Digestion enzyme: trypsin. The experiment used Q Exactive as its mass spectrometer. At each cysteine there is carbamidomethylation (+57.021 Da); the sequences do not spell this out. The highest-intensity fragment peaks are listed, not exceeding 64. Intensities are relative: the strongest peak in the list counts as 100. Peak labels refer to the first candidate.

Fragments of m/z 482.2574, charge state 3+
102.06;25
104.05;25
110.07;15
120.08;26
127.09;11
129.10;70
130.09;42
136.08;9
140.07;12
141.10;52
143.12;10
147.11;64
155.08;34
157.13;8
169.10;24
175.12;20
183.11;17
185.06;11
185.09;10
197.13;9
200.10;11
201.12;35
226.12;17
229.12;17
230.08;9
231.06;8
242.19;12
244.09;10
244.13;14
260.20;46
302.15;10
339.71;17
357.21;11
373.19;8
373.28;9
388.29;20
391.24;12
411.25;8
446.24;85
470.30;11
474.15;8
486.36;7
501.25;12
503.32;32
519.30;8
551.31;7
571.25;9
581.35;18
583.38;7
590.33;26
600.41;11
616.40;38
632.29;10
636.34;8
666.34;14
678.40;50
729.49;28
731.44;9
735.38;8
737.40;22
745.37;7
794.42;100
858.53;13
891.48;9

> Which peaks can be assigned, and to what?
y1 = 147.11, y2 = 260.20, y3 = 388.29, y4 = 503.32, y5 = 616.40, y6 = 729.49, y7 = 858.53, y9++ = 551.31, y11++ = 666.34, b2 = 229.12, y1-H2O = 129.10, y1-NH3 = 130.09, y2-H2O = 242.19, a2 = 201.12, internal IDK = 357.21, internal LIDK = 470.30, internal DDNE = 474.15, immonium E = 102.06

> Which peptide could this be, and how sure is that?
LDDNEELIDKLK - 99%

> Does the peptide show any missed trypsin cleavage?
The missed-cleavage count is 1, with no cut after K10.